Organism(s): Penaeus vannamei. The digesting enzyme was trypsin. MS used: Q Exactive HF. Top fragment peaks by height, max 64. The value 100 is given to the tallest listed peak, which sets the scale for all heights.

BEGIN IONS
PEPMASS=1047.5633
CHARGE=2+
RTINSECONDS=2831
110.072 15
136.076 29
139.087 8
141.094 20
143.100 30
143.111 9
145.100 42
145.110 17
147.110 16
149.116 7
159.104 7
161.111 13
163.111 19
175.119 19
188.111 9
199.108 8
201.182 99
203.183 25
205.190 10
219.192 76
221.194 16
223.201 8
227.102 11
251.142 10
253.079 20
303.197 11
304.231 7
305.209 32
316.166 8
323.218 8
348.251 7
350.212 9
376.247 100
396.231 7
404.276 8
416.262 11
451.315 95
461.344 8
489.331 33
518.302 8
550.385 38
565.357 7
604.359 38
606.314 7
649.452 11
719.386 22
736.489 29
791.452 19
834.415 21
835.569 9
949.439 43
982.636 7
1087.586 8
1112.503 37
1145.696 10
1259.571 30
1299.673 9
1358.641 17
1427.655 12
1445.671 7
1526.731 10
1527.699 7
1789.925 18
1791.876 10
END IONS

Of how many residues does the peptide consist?
Its length is 13 residues.

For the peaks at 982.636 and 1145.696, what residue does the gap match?
They sit 163.060 apart, and that matches tyrosine (Y) (residue mass 163.063).

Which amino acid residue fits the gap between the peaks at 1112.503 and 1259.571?
For a gap of 147.068, the match is phenylalanine (F), with residue mass 147.068.

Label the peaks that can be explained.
[(451.315, "y1 +K[+304.2054]"), (550.385, "y2 +V"), (649.452, "y3 +V"), (736.489, "y4 +S"), (982.636, "y6 +FV"), (1145.696, "y7 +Y"), (376.247, "b1 +[+304.2054]-A"), (489.331, "b2 +I"), (604.359, "b3 +D"), (719.386, "b4 +D"), (834.415, "b5 +D"), (949.439, "b6 +D"), (1112.503, "b7 +Y"), (1259.571, "b8 +F"), (1358.641, "b9 +V"), (1445.671, "b10 +S"), (1427.655, "b10-H2O"), (1526.731, "b11-H2O"), (348.251, "a1"), (461.344, "a2"), (136.076, "Y immonium")]

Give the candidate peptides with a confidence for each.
{"[+304.2054]-AIDDDDYFVSVVK[+304.2054]": "99%"}

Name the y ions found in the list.
y1, y2, y3, y4, y6 and y7.

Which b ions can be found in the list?
b1, b2, b3, b4, b5, b6, b7, b8, b9 and b10.

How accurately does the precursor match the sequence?
The m/z calculates to 1047.5644, so the error is -1.0 ppm.

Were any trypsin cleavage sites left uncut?
It has none.